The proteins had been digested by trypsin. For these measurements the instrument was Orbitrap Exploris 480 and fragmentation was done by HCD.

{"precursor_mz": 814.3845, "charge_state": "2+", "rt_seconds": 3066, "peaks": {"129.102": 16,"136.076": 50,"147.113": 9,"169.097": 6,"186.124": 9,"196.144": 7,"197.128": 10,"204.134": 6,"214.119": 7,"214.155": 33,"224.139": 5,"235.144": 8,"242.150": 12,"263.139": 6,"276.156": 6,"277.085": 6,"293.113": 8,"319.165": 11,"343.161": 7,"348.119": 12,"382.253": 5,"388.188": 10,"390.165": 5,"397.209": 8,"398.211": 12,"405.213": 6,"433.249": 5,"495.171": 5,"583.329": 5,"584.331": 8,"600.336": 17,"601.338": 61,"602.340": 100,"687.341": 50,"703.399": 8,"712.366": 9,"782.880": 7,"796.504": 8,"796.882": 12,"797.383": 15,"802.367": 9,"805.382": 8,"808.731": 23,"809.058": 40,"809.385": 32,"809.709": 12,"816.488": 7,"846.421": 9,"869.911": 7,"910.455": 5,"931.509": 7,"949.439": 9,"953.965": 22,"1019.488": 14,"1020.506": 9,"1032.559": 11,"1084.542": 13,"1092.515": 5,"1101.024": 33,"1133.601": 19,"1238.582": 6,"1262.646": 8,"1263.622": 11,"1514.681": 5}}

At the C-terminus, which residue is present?
Lysine, written K.

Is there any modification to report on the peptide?
The answer is no.

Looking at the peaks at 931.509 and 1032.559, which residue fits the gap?
The distance between the peaks is 101.050, which fits the residue mass of threonine (T), 101.048.

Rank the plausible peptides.
  DSYETTDLGEKIEK, probable

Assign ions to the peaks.
129.102 = y_1-H2O, 136.076 = Y immonium, 147.113 = y_1, 276.156 = y_2, 348.119 = b_3-H2O, 495.171 = b_4, 703.399 = y_6, 805.382 = parent-H2O++, 816.488 = y_7, 931.509 = y_8, 1032.559 = y_9, 1133.601 = y_10, 1262.646 = y_11
Probably mixed in: QIYMSQVSNKGEKFDPAAESGR/3 at m/z 814.73, with 242.150 = b_2, 405.213 = b_3, 687.341 = y_7, 802.367 = y_8, 949.439 = y_9